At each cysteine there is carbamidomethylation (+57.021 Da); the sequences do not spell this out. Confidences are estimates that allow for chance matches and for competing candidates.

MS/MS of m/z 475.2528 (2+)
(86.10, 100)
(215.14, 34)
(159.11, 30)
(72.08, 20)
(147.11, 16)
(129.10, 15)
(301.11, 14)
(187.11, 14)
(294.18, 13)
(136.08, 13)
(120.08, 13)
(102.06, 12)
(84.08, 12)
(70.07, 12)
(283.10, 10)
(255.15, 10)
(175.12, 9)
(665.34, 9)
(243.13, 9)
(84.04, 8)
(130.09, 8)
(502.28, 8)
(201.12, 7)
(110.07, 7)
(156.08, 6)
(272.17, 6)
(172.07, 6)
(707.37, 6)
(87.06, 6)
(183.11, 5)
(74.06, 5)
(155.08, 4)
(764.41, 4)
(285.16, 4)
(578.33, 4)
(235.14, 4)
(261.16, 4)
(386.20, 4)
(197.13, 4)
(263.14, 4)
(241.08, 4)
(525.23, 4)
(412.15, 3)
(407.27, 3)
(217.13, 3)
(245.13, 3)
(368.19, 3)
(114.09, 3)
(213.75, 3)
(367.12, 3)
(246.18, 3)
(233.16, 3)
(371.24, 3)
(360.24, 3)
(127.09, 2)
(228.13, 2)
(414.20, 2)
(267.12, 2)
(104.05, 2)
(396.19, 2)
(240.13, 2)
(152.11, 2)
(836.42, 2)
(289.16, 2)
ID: LEEGNLFK
Reliability: 0.99
Modified residues: none
Formula: C43H68N10O14
Calculated monoisotopic mass: 948.4916 Da
Protein's organism: Staphylococcus aureus
Observed mass: 948.491 Da
Explained peaks:
mz,ion
147.11,y1 +K
294.18,y2 +F
407.27,y3 +L
261.16,y4 2+ +N
578.33,y5 +G
707.37,y6 +E
836.42,y7 +E
243.13,b2 +LE
129.10,y1-H2O
130.09,y1-NH3
525.23,b5-H2O
215.14,a2
283.10,int(EGN-H2O)
285.16,int(GNL)
301.11,int(EGN)
414.20,int(EGNL)
84.04,Imm-E-H2O
84.08,Imm-K-NH3
86.10,Imm-L/I
87.06,Imm-N
102.06,Imm-E
120.08,Imm-F

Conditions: In terms of species, the sample is from Staphylococcus aureus. The study asks how a phage-resistant clinical Staphylococcus aureus strain of sequence type 239 responds to infection with a Herelleviridae phage. Exponential cultures were either infected with phage vB_SauM-515A1 at MOI 10 or left uninfected for 30 min, in three biological replicates, and analysed by proteomics alongside transcriptomics. Sample details: strain: SA191REV (sequence type 239); material: cells; medium: LB. The enzyme used for digestion was trypsin. Spectrometer: Q Exactive HF.